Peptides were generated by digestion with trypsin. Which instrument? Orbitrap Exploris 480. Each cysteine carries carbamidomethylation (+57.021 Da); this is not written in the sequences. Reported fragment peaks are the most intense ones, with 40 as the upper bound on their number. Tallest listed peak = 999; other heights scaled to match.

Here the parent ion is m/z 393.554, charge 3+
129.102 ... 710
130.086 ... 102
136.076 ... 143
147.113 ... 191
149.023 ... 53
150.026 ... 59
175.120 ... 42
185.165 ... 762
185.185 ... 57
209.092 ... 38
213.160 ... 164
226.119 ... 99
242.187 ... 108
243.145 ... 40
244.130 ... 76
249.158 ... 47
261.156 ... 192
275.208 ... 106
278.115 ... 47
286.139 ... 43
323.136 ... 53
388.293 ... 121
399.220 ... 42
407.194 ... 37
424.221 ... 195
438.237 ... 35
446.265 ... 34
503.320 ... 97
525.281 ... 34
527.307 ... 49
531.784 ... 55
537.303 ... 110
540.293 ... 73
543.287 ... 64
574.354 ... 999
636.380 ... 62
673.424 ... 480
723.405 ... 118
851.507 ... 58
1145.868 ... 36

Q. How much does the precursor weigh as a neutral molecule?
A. Computed: 1177.640 Da. Method: (m/z − 1.00728) × 3.

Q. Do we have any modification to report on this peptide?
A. No, there is none to report.

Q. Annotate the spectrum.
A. y1 147.113 | y2 261.156 | y3 424.221 | y4 537.303 | y5 636.380 | y6 723.405 | y7 851.507 | y9^2 540.293 | b5 543.287 | y1-H2O 129.102 | y1-NH3 130.086 | y2-H2O 243.145 | y2-NH3 244.130 | y3-NH3 407.194 | y9-NH3^2 531.784 | b5-H2O 525.281 | imm. Y 136.076

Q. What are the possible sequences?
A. VNNKSVIYNK - almost certain

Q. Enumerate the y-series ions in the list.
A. y1, y2, y3, y4, y5, y6, y7 and y9.

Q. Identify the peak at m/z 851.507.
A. That peak, m/z 851.507, is y7: the last 7 residues (KSVIYNK), charge 1+.

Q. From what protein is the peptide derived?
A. Cytochrome c oxidase subunit 1 (COX1, P00401), residues 484 to 493.

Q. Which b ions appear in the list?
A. b5.